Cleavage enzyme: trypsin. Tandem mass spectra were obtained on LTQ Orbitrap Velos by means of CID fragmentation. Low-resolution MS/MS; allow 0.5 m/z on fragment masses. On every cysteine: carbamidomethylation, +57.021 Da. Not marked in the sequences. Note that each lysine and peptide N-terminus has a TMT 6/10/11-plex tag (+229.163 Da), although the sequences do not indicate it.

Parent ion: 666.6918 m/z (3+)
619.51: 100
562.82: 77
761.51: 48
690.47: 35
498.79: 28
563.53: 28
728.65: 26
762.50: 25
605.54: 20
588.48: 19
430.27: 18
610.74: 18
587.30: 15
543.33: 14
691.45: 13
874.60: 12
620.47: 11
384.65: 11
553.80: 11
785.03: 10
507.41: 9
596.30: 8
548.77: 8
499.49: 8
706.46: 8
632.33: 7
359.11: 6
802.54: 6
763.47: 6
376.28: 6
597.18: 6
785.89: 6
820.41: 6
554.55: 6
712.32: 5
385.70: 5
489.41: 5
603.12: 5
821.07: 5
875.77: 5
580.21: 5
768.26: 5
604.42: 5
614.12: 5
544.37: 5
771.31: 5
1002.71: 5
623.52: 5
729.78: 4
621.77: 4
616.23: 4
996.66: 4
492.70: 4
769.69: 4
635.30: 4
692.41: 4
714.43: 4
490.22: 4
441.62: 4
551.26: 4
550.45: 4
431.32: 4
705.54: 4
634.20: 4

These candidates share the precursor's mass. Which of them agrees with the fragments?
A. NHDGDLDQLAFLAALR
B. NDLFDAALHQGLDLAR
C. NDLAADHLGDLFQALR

Option: A; peptide: NHDGDLDQLAFLAALR.

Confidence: high
Peak identities:
619.51  b9++
562.82  b8++
761.51  y7
690.47  y6
498.79  b7++
728.65  b11++
762.50  y7 iso1
430.27  y4
543.33  y5
691.45  y6 iso1
874.60  y8
384.65  b5++
553.80  b8-H2O++
785.03  b12++
596.30  b3
820.41  b13++
875.77  y8 iso1
544.37  y5 iso1
1002.71  y9
635.30  b4-H2O
431.32  y4 iso1